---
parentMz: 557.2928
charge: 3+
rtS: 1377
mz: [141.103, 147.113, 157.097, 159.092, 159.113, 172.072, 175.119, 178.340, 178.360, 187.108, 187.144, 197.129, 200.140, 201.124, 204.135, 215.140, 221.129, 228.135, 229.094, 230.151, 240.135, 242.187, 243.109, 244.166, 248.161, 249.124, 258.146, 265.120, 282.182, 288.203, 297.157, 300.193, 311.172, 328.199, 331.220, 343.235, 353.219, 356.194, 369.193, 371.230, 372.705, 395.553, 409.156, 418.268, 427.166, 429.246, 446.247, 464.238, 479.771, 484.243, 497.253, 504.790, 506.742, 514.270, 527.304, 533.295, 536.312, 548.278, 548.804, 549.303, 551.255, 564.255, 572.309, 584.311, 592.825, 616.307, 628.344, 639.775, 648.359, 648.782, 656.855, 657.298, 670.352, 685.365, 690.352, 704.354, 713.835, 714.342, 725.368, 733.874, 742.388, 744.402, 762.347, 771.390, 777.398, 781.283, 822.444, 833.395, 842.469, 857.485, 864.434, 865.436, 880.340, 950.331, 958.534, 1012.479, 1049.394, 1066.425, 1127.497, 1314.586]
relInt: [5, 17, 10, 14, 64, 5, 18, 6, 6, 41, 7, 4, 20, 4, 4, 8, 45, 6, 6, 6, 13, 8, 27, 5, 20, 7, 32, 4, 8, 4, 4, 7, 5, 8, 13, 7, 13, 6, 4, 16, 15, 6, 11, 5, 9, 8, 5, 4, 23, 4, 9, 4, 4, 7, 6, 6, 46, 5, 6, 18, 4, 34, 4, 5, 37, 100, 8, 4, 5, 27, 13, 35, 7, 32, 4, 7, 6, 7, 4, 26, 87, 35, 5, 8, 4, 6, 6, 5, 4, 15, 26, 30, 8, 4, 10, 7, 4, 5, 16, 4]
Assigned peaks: y1 = 175.119 | y2 = 331.220 | y3 = 446.247 | y10++ = 592.825 | y11++ = 628.344 | y12++ = 656.855 | y13++ = 685.365 | y14++ = 742.388 | b2 = 187.108 | y10-NH3++ = 584.311 | y14-NH3++ = 733.874 | a2 = 159.113 | int NGG = 229.094 | int APA = 240.135 | int PAQ = 297.157
Candidate: SVNGGAPAQTILDDRR
Confidence: 0.99
Monoisotopic mass: 1668.8543 Da | Precursor mass error: +1.3 ppm | Bonds covered: 8 of 15 | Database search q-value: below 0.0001 | Protein match: Dynein light chain (DL4005W, Q84VW0) | Species: Arabidopsis thaliana | Measured neutral mass: 1668.857 Da
Probably mixed in: TFSEALDTTK [z=2] - y1 = 147.113 | y2 = 248.161 | b2 = 249.124 | y4 = 464.238 | y6 = 648.359 | y7 = 777.398 | y8 = 864.434

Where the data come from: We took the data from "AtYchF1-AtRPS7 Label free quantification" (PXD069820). The biological material was derived from Arabidopsis thaliana. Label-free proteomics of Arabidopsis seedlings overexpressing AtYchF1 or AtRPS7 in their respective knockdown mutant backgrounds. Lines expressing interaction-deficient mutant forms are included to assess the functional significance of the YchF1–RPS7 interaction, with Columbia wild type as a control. Experimental condition: material: whole seedlings; time: 11 days old. Proteins were cut into peptides with trypsin. Spectra were acquired by HCD fragmentation; the instrument was Orbitrap Fusion Lumos.